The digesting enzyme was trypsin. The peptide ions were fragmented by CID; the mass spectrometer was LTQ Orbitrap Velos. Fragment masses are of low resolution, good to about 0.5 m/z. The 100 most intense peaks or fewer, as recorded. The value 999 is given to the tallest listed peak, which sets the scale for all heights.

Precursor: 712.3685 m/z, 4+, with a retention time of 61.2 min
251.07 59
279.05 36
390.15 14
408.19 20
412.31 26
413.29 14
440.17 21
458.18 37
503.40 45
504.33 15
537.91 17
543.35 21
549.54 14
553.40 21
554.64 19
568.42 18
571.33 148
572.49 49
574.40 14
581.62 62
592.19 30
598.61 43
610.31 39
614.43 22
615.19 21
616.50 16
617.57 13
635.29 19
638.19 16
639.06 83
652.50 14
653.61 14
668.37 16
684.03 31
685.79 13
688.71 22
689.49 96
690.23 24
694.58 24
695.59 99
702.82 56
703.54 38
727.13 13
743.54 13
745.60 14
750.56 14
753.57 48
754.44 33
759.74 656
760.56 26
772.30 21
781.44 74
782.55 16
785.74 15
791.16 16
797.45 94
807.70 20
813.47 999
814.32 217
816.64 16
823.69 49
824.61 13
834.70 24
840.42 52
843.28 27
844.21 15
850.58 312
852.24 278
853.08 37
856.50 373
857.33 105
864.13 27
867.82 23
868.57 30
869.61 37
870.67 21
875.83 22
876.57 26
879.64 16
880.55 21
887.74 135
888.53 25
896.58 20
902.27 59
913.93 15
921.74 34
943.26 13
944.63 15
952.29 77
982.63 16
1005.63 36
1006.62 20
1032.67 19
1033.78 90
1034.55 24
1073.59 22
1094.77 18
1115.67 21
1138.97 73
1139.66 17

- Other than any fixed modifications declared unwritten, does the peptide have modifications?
  No, none to report.

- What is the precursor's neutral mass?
  The calculation (m/z − 1.00728) × 4 returns 2845.445 Da.

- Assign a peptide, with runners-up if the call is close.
  AADAEIPIYEAGQQIDRPYTEIGVVK
How sure: 0.99

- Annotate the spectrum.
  [(1005.63, "y9"), (639.06, "y11++"), (695.59, "y12++"), (823.69, "y14++"), (852.24, "y15++"), (887.74, "y16++"), (1033.78, "y18++"), (689.49, "y18+++"), (797.45, "y21+++"), (458.18, "b5"), (571.33, "b6"), (781.44, "b8"), (1073.59, "b10"), (440.17, "b5-H2O"), (759.74, "y13++ or y20+++"), (572.49, "b6 iso1"), (782.55, "b8 iso1"), (1006.62, "y9 iso1")]